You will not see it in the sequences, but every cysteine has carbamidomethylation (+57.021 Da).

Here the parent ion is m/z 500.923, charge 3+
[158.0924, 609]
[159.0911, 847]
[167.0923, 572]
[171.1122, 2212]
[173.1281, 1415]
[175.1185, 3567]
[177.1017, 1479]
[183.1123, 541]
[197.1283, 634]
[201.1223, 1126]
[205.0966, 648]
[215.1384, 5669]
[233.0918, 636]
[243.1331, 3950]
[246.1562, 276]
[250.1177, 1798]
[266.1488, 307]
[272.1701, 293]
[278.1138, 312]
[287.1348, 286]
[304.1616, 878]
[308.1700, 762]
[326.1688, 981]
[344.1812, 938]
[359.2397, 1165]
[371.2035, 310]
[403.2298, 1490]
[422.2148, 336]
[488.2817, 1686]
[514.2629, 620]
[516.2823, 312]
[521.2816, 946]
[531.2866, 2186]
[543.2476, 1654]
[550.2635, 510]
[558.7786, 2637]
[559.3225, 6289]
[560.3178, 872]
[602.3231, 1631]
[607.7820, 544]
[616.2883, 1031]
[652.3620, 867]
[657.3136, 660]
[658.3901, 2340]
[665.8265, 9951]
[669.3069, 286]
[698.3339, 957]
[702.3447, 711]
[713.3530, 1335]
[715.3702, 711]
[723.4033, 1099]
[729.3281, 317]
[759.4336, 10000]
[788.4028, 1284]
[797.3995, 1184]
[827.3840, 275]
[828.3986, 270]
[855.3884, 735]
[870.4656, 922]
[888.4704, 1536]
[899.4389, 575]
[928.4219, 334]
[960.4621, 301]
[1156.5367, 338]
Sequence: AVVDRGDWAQVER, probability 99%
Modifications: none | Explained intensity: 38% | Cleavages seen: 11 of 12 | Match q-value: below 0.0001 | Source protein: 2-dehydro-3-deoxy-phosphogluconate aldolase (eda, O68283) | Protein positions: 193-205 | Protein's organism: Pseudomonas aeruginosa
Fragment annotation: y11^2+ 665.8265; y1 175.1185; y9^2+ 558.7786; b2 171.1122; y4 531.2866; y5 602.3231; y3 403.2298; b7 713.3530; y6 788.4028; y10^2+ 616.2883; y2 304.1616; immonium W 159.0911; y12^2+ 715.3702; y11-NH3^2+ 657.3136; y4-NH3 514.2629; y1-NH3 158.0924; b8 899.4389; y10-NH3^2+ 607.7820; y9-NH3^2+ 550.2635; internal VDR 371.2035; y4^2+ 266.1488; y8 960.4621; y2-NH3 287.1348

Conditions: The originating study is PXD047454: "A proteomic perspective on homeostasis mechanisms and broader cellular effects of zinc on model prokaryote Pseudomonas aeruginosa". The material is from Pseudomonas aeruginosa PAO1. Protein cleavage by trypsin. Measured on Q Exactive.